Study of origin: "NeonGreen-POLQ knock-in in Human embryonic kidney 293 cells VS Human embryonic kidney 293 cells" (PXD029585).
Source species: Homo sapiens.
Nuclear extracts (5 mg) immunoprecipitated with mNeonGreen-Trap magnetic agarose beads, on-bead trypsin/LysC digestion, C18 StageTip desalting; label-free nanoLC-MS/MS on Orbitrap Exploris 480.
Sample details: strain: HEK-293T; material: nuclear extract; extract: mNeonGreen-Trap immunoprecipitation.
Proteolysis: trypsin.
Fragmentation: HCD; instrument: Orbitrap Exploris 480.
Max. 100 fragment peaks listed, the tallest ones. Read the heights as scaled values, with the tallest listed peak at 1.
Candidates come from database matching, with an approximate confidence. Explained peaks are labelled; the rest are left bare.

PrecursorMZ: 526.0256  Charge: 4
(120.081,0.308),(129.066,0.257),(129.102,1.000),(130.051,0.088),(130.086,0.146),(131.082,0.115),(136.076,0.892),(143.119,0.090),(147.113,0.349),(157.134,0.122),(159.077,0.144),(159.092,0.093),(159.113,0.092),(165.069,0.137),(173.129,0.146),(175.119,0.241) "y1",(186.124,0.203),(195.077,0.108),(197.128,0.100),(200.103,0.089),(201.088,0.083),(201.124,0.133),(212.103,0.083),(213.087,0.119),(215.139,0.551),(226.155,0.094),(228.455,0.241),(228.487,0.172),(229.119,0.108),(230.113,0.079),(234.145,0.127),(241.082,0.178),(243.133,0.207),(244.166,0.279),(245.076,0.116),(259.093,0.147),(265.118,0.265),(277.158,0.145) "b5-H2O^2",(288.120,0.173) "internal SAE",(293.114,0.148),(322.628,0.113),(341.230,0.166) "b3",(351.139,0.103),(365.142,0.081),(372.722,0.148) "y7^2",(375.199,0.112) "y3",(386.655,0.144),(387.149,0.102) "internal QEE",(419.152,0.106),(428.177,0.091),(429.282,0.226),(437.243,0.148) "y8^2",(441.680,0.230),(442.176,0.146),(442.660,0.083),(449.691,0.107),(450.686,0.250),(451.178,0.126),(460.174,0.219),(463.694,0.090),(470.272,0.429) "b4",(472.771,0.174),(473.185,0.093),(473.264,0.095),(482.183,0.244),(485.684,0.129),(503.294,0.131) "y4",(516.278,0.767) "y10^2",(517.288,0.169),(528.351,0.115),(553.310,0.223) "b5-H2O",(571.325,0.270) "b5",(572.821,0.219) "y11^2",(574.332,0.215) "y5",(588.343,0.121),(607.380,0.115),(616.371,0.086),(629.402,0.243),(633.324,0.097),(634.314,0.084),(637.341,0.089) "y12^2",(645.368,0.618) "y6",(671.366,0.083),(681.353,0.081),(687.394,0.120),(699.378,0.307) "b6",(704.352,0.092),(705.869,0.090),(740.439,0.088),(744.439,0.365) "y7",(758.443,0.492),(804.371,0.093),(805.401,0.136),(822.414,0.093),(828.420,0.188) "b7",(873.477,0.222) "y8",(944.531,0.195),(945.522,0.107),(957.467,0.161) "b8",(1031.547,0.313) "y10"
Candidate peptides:
1. RLAETQEEISAEVAAKAER (prob. 99%)
Mods: none
Elemental formula: C87H149N27O33
Monoisotopic mass: 2100.0811 Da
Species: Homo sapiens
Observed mass: 2100.073 Da
Residues whose order the peaks leave open: R1-A3, S10-A11, A17-E18